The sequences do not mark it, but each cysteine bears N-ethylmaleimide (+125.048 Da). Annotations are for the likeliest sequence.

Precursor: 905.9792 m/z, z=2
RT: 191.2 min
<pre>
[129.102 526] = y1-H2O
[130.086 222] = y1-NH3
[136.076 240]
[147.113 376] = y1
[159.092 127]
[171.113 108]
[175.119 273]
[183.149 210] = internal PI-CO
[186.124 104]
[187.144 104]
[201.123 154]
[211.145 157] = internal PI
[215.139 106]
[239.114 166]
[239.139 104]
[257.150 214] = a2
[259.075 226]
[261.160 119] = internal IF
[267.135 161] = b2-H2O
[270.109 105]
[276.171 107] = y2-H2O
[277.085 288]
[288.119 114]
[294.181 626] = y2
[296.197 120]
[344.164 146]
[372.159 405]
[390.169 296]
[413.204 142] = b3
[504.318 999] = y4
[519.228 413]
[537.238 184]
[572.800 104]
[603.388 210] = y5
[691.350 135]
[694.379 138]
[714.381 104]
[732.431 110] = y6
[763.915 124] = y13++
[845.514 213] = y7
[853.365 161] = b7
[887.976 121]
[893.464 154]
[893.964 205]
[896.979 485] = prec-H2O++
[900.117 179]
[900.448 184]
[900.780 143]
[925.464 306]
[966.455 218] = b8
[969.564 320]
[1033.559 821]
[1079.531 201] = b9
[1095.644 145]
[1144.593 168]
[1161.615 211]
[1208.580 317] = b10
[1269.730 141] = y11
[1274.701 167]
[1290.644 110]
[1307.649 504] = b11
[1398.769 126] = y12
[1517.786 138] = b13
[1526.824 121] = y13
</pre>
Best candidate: (+42.01)-EIQESSHIIEVPIFK
Posterior probability: 0.85
PTMs: acetylation on the N-terminus
Elemental formula: C83H131N19O26
Calculated monoisotopic mass: 1809.9513 Da
Precursor mass error: -4.1 ppm
Intensity explained: 48%
Protein: Drosophila dodeca-satellite protein 1 (Dp1, Q9U982)
Organism: Drosophila melanogaster
Order not fixed by the main ion series: E1-I2, S5-H7, P12-I13

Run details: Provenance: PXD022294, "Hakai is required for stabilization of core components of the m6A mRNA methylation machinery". The sample is from Drosophila melanogaster. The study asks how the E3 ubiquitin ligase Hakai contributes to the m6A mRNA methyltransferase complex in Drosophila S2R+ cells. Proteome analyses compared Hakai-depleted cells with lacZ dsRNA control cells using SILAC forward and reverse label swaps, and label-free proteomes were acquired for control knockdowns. Experimental condition: strain: S2R+; material: cells; genotype: control knockdown (lacZ dsRNA). The digest was prepared with trypsin. Fragmentation was carried out by HCD, with Q Exactive Plus as the instrument.